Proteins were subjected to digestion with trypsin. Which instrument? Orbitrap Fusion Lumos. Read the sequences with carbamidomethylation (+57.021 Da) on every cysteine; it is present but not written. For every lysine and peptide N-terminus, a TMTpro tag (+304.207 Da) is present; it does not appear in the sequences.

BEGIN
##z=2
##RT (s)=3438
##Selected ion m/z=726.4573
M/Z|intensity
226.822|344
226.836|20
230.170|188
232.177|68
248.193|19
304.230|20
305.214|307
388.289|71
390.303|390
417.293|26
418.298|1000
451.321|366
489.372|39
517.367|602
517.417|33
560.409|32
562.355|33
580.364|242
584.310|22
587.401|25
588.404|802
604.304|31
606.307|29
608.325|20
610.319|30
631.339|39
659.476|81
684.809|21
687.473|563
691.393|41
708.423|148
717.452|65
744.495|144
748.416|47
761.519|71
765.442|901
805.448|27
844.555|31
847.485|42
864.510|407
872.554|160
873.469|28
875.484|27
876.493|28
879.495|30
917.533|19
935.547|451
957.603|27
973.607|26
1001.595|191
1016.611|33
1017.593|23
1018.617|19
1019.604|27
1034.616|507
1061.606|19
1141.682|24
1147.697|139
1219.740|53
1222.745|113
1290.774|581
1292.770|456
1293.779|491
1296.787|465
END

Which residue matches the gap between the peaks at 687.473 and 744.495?
The peaks are 57.022 apart, matching glycine (G) with residue mass 57.021.

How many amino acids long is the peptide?
It contains 8 residues.

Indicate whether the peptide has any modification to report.
No modifications to list.

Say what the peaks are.
- y1 +K, 451.321
- y2 +E, 580.364
- y3 +Q, 708.423
- y4 +G, 765.442
- y5 +V, 864.510
- y6 +A, 935.547
- y7 +V, 1034.616
- b1 +I, 418.298
- b2 +V, 517.367
- b3 +A, 588.404
- b4 +V, 687.473
- b5 +G, 744.495
- b6 +Q, 872.554
- b7 +E, 1001.595
- y2-H2O, 562.355
- y3-NH3, 691.393
- y4-NH3, 748.416
- y5-NH3, 847.485
- y6-H2O, 917.533
- y7-H2O, 1016.611
- y7-NH3, 1017.593
- a1, 390.303
- a2, 489.372
- a3, 560.409
- a4, 659.476
- a6, 844.555
- p-H2O 2+, 717.452
- whole tag, 305.214

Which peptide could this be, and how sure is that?
IVAVGQEK
Certainty: 99%
Other possibilities: none

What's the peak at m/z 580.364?
The ion at m/z 580.364 is y2, corresponding to the last 2 residues (EK), charge 1+.

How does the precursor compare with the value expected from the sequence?
m/z (calc) = 726.4575; error = -0.3 ppm.

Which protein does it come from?
Tail-specific protease (prc, Q6MP94), residues 273 to 280.